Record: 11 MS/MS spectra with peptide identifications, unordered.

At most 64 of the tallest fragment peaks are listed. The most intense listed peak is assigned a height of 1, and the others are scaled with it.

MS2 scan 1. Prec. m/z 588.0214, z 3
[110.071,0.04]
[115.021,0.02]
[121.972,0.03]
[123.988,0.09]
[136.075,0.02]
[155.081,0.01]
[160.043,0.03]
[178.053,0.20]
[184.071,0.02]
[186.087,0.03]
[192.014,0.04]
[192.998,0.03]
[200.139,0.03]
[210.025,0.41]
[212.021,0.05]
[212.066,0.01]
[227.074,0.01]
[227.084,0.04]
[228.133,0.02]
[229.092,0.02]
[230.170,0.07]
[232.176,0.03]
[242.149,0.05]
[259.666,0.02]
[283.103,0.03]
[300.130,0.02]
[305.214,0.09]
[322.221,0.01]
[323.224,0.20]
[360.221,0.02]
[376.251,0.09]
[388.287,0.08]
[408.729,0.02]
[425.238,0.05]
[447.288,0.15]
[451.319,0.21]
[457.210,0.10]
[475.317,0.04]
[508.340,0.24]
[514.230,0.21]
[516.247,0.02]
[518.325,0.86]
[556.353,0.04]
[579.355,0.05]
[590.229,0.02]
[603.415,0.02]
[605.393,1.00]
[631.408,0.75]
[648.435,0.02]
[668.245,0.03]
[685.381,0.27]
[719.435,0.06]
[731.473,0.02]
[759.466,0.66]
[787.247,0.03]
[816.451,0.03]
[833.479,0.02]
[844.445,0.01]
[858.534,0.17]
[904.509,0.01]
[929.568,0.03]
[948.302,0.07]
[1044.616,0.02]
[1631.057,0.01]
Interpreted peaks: 451.319 (y1 +K[TMTpro]), 508.340 (y2 +G), 605.393 (y3 +P), 719.435 (y4 +N), 360.221 (y4++), 833.479 (y5 +N), 904.509 (y6 +A), 376.251 (b1 +[TMTpro]-A), 447.288 (b2 +A), 518.325 (b3 +A), 631.408 (b4 +I), 759.466 (b5 +Q), 858.534 (b6 +V), 929.568 (b7 +A), 816.451 (y5-NH3), 408.729 (y5-NH3++), 603.415 (a4), 731.473 (a5), 155.081 (internal-PG), 186.087 (internal-AN), 200.139 (internal-QV-CO), 228.133 (internal-QV), 229.092 (internal-NN), 242.149 (internal-IQ), 300.130 (internal-ANN), 305.214 (cleaved tag)
Likeliest peptide: [TMTpro]-AAAIQVANNPGK[TMTpro] (confidence 99%)
Formula: C65[13C]14H134N18[15N]4O22
Calculated monoisotopic mass: 1761.0394 Da
Mass error: +1.7 ppm
Precursor neutral mass: 1761.042 Da

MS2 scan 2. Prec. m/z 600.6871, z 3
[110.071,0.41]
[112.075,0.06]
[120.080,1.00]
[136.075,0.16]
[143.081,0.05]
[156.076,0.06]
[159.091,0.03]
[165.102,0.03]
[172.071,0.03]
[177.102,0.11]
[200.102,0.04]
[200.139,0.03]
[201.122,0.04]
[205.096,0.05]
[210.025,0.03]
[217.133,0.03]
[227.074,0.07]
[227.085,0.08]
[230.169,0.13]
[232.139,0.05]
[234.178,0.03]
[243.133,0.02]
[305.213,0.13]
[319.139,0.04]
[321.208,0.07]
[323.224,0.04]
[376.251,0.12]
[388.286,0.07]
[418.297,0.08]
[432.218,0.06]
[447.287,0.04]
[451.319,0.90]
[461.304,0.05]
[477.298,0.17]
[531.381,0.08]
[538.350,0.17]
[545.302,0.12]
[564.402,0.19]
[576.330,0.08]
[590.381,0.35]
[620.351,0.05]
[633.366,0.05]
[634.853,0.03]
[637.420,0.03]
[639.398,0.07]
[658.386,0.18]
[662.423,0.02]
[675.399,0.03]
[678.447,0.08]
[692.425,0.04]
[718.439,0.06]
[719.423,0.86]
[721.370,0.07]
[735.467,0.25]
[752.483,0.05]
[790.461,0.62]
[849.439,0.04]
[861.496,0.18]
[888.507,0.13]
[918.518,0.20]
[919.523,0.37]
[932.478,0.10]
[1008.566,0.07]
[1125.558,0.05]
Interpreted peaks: 451.319 (y1 +K[TMTpro]), 564.402 (y2 +L), 678.447 (y3 +N), 735.467 (y4 +G), 376.251 (b1 +[TMTpro]-A), 477.298 (b2 +T), 590.381 (b3 +L), 719.423 (b4 +E), 790.461 (b5 +A), 861.496 (b6 +A), 918.518 (b7 +G), 718.439 (y4-NH3), 143.081 (internal-AA), 172.071 (internal-GN), 177.102 (internal-GF-CO), 200.102 (internal-AAG), 205.096 (internal-GF), 243.133 (internal-LE), 319.139 (internal-FGN), 120.080 (immonium F), 305.213 (cleaved tag)
Likeliest peptide: [TMTpro]-ATLEAAGFGNLK[TMTpro] (confidence 99%)
Formula: C69[13C]14H136N16[15N]4O23
Calculated monoisotopic mass: 1799.0438 Da
Mass error: -2.4 ppm
Precursor neutral mass: 1799.039 Da

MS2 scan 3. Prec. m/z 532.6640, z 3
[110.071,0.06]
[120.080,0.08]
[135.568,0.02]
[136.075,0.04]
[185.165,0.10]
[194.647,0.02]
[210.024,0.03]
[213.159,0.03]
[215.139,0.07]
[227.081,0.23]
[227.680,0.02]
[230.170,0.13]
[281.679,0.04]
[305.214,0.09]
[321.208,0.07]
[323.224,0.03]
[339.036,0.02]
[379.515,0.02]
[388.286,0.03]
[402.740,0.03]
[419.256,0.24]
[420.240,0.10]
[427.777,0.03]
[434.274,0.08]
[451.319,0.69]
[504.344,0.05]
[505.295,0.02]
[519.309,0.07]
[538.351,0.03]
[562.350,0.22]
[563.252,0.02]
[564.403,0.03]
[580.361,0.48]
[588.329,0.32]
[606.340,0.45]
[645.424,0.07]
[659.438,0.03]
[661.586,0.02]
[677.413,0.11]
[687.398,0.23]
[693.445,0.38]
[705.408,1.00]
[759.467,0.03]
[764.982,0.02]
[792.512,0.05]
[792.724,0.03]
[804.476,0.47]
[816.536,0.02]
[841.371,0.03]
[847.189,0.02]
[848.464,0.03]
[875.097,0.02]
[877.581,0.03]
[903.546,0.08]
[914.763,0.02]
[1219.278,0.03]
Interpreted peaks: 451.319 (y1 +K[TMTpro]), 580.361 (y2 +E), 693.445 (y3 +L), 792.512 (y4 +V), 420.240 (b1 +[TMTpro]-D), 519.309 (b2 +V), 606.340 (b3 +S), 705.408 (b4 +V), 804.476 (b5 +V), 903.546 (b6 +V), 562.350 (y2-H2O), 281.679 (y2-H2O++), 588.329 (b3-H2O), 687.398 (b4-H2O), 677.413 (a4), 185.165 (internal-VL-CO), 213.159 (internal-VL), 305.214 (cleaved tag)
Likeliest peptide: [TMTpro]-DVSVVVLEK[TMTpro] (confidence 90%)
Formula: C60[13C]14H128N12[15N]4O21
Calculated monoisotopic mass: 1594.9791 Da
Mass error: -5.6 ppm
Precursor neutral mass: 1594.970 Da

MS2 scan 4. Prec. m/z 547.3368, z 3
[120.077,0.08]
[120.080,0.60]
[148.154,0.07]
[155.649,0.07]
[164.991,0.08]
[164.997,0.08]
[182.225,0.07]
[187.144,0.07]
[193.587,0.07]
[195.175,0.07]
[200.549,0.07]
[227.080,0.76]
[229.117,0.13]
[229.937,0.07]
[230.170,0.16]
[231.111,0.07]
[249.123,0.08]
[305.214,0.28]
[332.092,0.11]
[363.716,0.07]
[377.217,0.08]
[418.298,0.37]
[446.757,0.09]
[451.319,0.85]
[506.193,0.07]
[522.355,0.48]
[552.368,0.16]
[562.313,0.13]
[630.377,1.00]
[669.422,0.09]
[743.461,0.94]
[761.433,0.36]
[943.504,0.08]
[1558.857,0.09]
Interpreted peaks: 451.319 (y1 +K[TMTpro]), 522.355 (y2 +A), 669.422 (y3 +F), 418.298 (b1 +[TMTpro]-L), 630.377 (b3 +PD), 743.461 (b4 +L), 229.117 (internal-DL), 120.080 (immonium F), 305.214 (cleaved tag)
Likeliest peptide: [TMTpro]-LPDLVEFAK[TMTpro] (confidence 99%)
Formula: C65[13C]14H128N12[15N]4O20
Calculated monoisotopic mass: 1638.9842 Da
Mass error: +2.7 ppm
Precursor neutral mass: 1638.989 Da

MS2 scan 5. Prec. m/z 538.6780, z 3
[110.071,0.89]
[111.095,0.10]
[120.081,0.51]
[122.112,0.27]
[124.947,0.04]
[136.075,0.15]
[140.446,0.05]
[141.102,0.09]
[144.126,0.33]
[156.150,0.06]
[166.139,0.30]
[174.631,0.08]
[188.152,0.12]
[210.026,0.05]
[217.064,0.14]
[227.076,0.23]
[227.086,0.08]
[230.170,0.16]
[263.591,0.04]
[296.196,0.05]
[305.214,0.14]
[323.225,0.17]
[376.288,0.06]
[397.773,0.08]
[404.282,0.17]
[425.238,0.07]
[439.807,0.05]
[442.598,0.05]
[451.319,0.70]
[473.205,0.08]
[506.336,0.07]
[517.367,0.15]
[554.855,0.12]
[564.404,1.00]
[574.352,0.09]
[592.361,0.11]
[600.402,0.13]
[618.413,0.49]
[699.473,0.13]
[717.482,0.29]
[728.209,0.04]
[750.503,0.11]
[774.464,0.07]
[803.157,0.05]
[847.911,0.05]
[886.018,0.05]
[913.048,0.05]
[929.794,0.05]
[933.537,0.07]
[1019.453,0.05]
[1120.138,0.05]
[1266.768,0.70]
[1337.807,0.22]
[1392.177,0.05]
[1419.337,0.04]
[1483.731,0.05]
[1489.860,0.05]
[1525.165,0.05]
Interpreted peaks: 451.319 (y1 +K[TMTpro]), 564.404 (y2 +L), 750.503 (y4 +SV), 404.282 (b1 +[TMTpro]-V), 517.367 (b2 +L), 618.413 (b3 +T), 717.482 (b4 +V), 600.402 (b3-H2O), 699.473 (b4-H2O), 933.537 (b6-H2O), 376.288 (a1), 305.214 (cleaved tag)
Likeliest peptide: [TMTpro]-VLTVM[Oxidation]SVLK[TMTpro] (confidence 99%)
Formula: C61[13C]14H134N12[15N]4O19S
Calculated monoisotopic mass: 1613.0083 Da
Mass error: +2.4 ppm
Precursor neutral mass: 1613.012 Da

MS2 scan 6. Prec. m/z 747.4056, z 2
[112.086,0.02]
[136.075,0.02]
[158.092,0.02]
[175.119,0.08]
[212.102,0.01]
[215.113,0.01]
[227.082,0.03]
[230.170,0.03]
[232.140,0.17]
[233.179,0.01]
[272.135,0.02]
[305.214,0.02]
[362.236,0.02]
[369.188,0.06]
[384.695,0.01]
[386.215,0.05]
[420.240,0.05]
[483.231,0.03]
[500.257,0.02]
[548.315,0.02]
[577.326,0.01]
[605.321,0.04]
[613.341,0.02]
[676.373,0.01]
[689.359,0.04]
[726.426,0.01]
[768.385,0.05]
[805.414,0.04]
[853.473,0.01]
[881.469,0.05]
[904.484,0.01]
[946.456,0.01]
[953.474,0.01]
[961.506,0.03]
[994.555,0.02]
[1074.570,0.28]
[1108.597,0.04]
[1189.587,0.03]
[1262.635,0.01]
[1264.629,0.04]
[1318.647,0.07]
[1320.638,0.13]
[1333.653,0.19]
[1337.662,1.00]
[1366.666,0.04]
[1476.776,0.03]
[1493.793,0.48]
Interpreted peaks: 175.119 (y1 +R), 386.215 (y3 +PN), 500.257 (y4 +N), 613.341 (y5 +L), 726.426 (y6 +L), 1074.570 (y9 +GQY), 420.240 (b1 +[TMTpro]-D), 605.321 (b3 +GQ), 768.385 (b4 +Y), 881.469 (b5 +L), 994.555 (b6 +L), 1108.597 (b7 +N), 158.092 (y1-NH3), 272.135 (y2-NH3), 369.188 (y3-NH3), 483.231 (y4-NH3), 577.326 (a3), 853.473 (a5), 1493.793 (precursor), 112.086 (immonium R-NH3), 136.075 (immonium Y), 305.214 (cleaved tag)
Likeliest peptide: [TMTpro]-DGQYLLNPNR (confidence 99%)
Formula: C59[13C]7H105N17[15N]2O20
Calculated monoisotopic mass: 1492.7959 Da
Mass error: +0.5 ppm
Precursor neutral mass: 1492.797 Da

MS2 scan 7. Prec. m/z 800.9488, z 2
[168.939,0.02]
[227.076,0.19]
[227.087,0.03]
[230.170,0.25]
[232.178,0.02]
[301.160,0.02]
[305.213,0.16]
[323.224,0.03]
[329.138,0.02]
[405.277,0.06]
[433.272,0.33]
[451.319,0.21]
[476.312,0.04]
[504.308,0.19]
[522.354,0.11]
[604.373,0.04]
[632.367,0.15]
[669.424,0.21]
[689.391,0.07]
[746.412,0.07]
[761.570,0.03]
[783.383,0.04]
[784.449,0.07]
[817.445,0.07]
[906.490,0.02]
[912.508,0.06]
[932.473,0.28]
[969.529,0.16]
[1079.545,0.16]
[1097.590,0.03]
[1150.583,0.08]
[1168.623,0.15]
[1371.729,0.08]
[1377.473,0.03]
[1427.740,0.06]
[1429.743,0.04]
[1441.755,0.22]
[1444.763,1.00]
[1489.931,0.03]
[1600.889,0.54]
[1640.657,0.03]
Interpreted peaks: 451.319 (y1 +K[TMTpro]), 522.354 (y2 +A), 669.424 (y3 +F), 784.449 (y4 +D), 912.508 (y6 +GA), 969.529 (y7 +G), 1097.590 (y8 +Q), 1168.623 (y9 +A), 433.272 (b1 +[TMTpro]-Q), 504.308 (b2 +A), 632.367 (b3 +Q), 689.391 (b4 +G), 746.412 (b5 +G), 817.445 (b6 +A), 932.473 (b7 +D), 1079.545 (b8 +F), 1150.583 (b9 +A), 405.277 (a1), 476.312 (a2), 604.373 (a3), 1600.889 (precursor), 305.213 (cleaved tag)
Likeliest peptide: [TMTpro]-QAQGGADFAK[TMTpro] (confidence 99%)
Formula: C58[13C]14H115N15[15N]4O21
Calculated monoisotopic mass: 1599.8866 Da
Mass error: -2.2 ppm
Precursor neutral mass: 1599.883 Da

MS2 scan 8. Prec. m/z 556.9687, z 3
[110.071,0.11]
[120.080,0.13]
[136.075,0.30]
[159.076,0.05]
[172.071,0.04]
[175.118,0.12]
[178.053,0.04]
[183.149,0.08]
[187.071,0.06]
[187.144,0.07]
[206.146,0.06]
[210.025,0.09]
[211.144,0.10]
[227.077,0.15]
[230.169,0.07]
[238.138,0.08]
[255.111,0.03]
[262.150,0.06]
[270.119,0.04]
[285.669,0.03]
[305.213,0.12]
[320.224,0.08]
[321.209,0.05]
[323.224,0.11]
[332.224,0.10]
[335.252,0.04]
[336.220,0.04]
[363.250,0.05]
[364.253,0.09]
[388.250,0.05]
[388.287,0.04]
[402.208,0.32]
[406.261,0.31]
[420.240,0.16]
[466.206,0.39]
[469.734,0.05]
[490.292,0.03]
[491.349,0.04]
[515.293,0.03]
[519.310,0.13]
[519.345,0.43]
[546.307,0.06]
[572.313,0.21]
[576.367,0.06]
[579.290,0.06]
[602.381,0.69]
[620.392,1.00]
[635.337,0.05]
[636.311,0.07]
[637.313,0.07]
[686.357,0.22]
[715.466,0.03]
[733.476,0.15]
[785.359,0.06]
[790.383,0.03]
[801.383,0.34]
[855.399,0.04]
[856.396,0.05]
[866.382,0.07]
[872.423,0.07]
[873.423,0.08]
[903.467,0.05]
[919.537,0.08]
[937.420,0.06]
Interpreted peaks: 175.118 (y1 +R), 262.150 (y2 +S), 466.206 (y4 +GM[Oxidation]), 579.290 (y5 +I), 636.311 (y6 +G), 406.261 (b1 +[TMTpro]-T), 519.345 (b2 +I), 620.392 (b3 +T), 733.476 (b4 +I), 919.537 (b6 +AD), 402.208 (y4-CH4SO), 515.293 (y5-CH4SO), 572.313 (y6-CH4SO), 686.357 (y7-CH4SO), 801.383 (y8-CH4SO), 872.423 (y9-CH4SO), 602.381 (b3-H2O), 715.466 (b4-H2O), 491.349 (a2), 159.076 (internal-AD-CO), 172.071 (internal-NG), 187.071 (internal-AD), 305.213 (cleaved tag), 873.423 (y9-CH4SO isotope)
Likeliest peptide: [TMTpro]-TITIADNGIGM[Oxidation]SR (confidence 99%)
Formula: C63[13C]7H122N18[15N]2O24S
Calculated monoisotopic mass: 1667.8837 Da
Mass error: +0.3 ppm
Precursor neutral mass: 1667.884 Da

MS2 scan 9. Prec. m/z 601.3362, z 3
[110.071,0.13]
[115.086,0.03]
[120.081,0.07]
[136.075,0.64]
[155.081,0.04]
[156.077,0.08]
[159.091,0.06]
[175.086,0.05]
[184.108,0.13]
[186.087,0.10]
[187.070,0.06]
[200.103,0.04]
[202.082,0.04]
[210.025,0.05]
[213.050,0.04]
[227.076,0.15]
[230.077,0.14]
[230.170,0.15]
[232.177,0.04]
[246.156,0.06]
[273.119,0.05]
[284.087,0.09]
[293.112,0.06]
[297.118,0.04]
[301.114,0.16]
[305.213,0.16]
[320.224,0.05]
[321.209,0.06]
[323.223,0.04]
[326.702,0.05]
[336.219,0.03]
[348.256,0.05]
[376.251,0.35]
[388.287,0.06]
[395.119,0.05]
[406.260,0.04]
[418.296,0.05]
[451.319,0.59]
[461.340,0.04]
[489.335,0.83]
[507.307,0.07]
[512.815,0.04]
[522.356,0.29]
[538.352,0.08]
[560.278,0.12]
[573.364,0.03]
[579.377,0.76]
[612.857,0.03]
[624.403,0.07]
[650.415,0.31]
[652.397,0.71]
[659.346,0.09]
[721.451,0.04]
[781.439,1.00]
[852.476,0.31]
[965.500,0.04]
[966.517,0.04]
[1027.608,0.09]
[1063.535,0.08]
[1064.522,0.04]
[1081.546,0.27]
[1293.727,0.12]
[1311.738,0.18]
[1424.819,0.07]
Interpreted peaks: 451.319 (y1 +K[TMTpro]), 522.356 (y2 +A), 579.377 (y3 +G), 650.415 (y4 +A), 721.451 (y5 +A), 376.251 (b1 +[TMTpro]-A), 489.335 (b2 +L), 652.397 (b3 +Y), 781.439 (b4 +E), 852.476 (b5 +A), 966.517 (b6 +N), 1081.546 (b7 +D), 1063.535 (b7-H2O), 1064.522 (b7-NH3), 348.256 (a1), 461.340 (a2), 624.403 (a3), 186.087 (internal-AN), 187.070 (internal-DA), 200.103 (internal-AAG), 202.082 (internal-ND-CO), 230.077 (internal-ND), 293.112 (internal-YE), 301.114 (internal-AND), 136.075 (immonium Y), 305.213 (cleaved tag)
Likeliest peptide: [TMTpro]-ALYEANDAAGAK[TMTpro] (confidence 99%)
Formula: C67[13C]14H130N16[15N]4O25
Calculated monoisotopic mass: 1800.9867 Da
Mass error: +0.0 ppm
Precursor neutral mass: 1800.987 Da

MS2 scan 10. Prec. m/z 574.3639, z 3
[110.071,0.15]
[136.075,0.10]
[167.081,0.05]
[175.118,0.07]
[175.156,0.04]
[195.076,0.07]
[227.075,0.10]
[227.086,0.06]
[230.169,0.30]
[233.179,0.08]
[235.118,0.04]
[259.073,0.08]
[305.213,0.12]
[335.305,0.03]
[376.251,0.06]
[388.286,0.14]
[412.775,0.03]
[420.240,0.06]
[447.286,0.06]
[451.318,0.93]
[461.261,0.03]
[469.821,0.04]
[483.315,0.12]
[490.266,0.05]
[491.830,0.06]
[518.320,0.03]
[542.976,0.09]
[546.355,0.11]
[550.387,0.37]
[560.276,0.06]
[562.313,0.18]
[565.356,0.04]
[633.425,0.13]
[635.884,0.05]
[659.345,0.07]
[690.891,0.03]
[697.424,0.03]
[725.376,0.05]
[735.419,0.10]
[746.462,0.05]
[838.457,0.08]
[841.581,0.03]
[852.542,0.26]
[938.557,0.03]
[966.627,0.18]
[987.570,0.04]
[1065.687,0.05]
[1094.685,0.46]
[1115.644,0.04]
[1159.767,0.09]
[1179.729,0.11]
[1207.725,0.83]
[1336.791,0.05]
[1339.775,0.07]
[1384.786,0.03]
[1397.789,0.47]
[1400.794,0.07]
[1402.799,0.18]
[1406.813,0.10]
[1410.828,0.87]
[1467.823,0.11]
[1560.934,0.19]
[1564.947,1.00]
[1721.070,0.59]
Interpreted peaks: 451.318 (y1 +K[TMTpro]), 1159.767 (y4 +YLK[TMTpro]), 376.251 (b1 +[TMTpro]-A), 447.286 (b2 +A), 562.313 (b3 +D), 725.376 (b4 +Y), 838.457 (b5 +L), 635.884 (b6++ +K[TMTpro]), 1721.070 (precursor), 136.075 (immonium Y), 305.213 (cleaved tag)
Likeliest peptide: [TMTpro]-AADYLK[TMTpro]K[TMTpro] (confidence 95%)
Formula: C61[13C]21H136N12[15N]6O20
Calculated monoisotopic mass: 1720.0705 Da
Mass error: -0.4 ppm
Precursor neutral mass: 1720.070 Da

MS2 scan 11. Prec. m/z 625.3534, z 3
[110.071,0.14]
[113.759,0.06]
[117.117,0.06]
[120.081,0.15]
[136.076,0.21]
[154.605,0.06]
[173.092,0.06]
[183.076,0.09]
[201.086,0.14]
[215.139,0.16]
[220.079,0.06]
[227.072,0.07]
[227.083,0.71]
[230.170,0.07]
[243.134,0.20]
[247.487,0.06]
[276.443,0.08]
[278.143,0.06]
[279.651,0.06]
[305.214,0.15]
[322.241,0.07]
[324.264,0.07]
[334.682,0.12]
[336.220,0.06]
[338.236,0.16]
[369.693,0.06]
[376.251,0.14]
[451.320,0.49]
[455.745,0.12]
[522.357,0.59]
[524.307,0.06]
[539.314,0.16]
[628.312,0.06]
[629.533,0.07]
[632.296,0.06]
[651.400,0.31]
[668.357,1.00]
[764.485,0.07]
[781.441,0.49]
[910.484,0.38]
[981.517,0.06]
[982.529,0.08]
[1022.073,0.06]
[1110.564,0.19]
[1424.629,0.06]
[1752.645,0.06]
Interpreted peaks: 451.320 (y1 +K[TMTpro]), 522.357 (y2 +A), 651.400 (y3 +E), 764.485 (y4 +L), 376.251 (b1 +[TMTpro]-A), 539.314 (b2 +Y), 668.357 (b3 +E), 781.441 (b4 +L), 910.484 (b5 +E), 981.517 (b6 +A), 1110.564 (b7 +E), 173.092 (internal-EA-CO), 183.076 (internal-EA-H2O), 201.086 (internal-EA), 215.139 (internal-EL-CO), 243.134 (internal-EL), 136.076 (immonium Y), 305.214 (cleaved tag)
Likeliest peptide: [TMTpro]-AYELEAELEAK[TMTpro] (confidence 99%)
Formula: C72[13C]14H138N14[15N]4O27
Calculated monoisotopic mass: 1873.0330 Da
Mass error: +2.9 ppm
Precursor neutral mass: 1873.038 Da

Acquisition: The peptides come from proteins digested with trypsin. Instrument | Orbitrap Exploris 480. Where isotope peaks gave a fragment's charge, it was converted to its singly charged m/z.